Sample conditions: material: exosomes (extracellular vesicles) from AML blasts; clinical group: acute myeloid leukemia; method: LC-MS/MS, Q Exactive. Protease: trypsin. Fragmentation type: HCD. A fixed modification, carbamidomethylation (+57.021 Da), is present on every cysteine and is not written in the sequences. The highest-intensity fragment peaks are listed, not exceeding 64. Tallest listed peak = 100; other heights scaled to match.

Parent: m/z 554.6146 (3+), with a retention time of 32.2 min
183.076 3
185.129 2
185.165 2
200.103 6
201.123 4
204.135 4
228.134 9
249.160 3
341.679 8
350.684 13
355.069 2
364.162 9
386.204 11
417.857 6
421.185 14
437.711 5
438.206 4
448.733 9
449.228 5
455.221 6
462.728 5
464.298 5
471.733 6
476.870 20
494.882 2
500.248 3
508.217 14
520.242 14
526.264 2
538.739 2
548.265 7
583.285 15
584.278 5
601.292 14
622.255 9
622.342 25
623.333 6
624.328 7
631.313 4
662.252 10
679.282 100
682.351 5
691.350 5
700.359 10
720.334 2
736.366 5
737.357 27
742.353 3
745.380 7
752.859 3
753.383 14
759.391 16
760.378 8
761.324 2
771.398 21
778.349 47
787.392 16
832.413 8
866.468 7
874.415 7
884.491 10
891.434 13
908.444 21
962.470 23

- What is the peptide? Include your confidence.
  VQSGQTVALVGNSGCGK
P(correct): 99%

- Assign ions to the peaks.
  {"y2": 204.135, "y3": 364.162, "y4": 421.185, "y5": 508.217, "y6": 622.255, "y7": 679.282, "y8": 778.349, "y9": 891.434, "y10": 962.470, "b2": 228.134, "b5": 500.248, "b6": 601.292, "b7": 700.359, "b8": 771.398, "y7-NH3": 662.252, "y8-NH3": 761.324, "y9-NH3": 874.415, "y9-NH3++": 437.711, "b6-H2O": 583.285, "b7-H2O": 682.351, "b8-H2O": 753.383, "b9-H2O": 866.468, "AL internal": 185.129, "TV internal": 201.123, "GQTV internal": 386.204}